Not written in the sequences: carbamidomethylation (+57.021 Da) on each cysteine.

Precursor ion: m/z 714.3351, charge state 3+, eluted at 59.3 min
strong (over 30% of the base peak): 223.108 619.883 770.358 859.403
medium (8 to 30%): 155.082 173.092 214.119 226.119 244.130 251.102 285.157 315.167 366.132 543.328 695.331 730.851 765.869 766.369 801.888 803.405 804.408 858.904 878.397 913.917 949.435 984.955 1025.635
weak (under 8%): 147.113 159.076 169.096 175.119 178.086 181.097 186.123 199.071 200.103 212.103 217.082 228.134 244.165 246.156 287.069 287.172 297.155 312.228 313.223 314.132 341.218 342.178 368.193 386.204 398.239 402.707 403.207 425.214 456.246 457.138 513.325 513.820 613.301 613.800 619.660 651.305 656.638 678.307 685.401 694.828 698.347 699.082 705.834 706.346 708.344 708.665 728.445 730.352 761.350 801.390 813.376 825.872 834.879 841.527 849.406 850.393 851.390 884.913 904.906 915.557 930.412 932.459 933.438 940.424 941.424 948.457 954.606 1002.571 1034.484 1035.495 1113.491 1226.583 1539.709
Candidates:
1. ATAAASEPSELYHDSSVYSR (prob. 0.99)
Calculated monoisotopic mass: 2139.9709 Da | Error: +5.9 ppm | Explained intensity: 33% | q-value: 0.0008
What each peak is:
m/z 175.119: y1
m/z 425.214: y3
m/z 698.347: y6
m/z 813.376: y7
m/z 1113.491: y9
m/z 1226.583: y10
m/z 613.800: y10++
m/z 1539.709: y13
m/z 770.358: y13++
m/z 834.879: y14++
m/z 878.397: y15++
m/z 913.917: y16++
m/z 949.435: y17++
m/z 984.955: y18++
m/z 173.092: b2
m/z 244.130: b3
m/z 315.167: b4
m/z 386.204: b5
m/z 940.424: b18++
m/z 761.350: y13-H2O++
m/z 825.872: y14-H2O++
m/z 904.906: y16-H2O++
m/z 155.082: b2-H2O
m/z 226.119: b3-H2O
m/z 297.155: b4-H2O
m/z 368.193: b5-H2O
m/z 287.172: a4
m/z 214.119: internal-AAA

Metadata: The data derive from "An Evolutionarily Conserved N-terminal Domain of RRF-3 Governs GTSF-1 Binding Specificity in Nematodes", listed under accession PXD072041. Species listed for the study: Caenorhabditis briggsae and Pristionchus pacificus. Gravid adult lysate immunoprecipitation; short SDS-PAGE run, in-gel trypsin digestion, StageTip desalting; nano-LC C18 94 min gradient on Q Exactive Plus, top 10 data-dependent acquisition, label-free quantification with MaxQuant. The sample: material: whole animals (gravid adults); genotype: wild type; treatment: IgG control (rabbit IgG); time: adult; extract: immunoprecipitation. The protease here was trypsin. Spectra were recorded on Q Exactive Plus using HCD fragmentation.